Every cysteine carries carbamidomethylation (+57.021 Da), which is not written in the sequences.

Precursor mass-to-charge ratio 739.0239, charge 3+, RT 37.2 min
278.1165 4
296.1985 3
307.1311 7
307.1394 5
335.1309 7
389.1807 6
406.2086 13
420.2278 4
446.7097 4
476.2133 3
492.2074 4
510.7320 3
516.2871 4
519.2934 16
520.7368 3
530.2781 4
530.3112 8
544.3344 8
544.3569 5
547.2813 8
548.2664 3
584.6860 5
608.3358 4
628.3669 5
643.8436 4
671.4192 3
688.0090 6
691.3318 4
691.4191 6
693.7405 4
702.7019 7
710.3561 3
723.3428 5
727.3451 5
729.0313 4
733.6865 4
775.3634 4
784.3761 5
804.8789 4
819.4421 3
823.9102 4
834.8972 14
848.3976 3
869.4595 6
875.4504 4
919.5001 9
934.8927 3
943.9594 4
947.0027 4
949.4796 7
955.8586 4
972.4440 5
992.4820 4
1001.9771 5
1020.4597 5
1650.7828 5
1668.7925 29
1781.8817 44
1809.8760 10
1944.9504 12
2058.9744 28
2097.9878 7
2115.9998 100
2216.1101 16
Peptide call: VGGGYLTNEEFEQYVRPEK
Confidence: very high, 99%
Mods: none; Molecular formula: C99H147N25O33; Monoisotopic mass: 2214.0593 Da; Matched intensity: 56%; Cleavages seen: 10 of 18; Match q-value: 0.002; Species: Caulobacter vibrioides; Neutral mass: 2214.050 Da; Specificity: one end was not made by the enzyme; Order not fixed by the main ion series: F11-E12, Q13-Y14, V15-K19
Peak annotations:
519.2934 → a(6)+
547.2813 → b(6)+
628.3669 → y(5)+
727.3451 → y(11)++
775.3634 → y(12)-H2O++
784.3761 → y(12)++
834.8972 → y(13)++
919.5001 → y(7)+
992.4820 → y(16)-H2O++
1020.4597 → b(10)+
1650.7828 → y(13)-H2O+
1668.7925 → y(13)+
1781.8817 → y(14)+
1944.9504 → y(15)+
2058.9744 → y(17)+
2097.9878 → y(18)-H2O+
2115.9998 → y(18)+

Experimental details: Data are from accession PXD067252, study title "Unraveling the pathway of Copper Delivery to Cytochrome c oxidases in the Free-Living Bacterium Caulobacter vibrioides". Sample organism: Caulobacter vibrioides NA1000. Recorded for this sample: strain: NA1000; material: whole cells. Enzyme: trypsin. Instrument of acquisition: timsTOF Pro.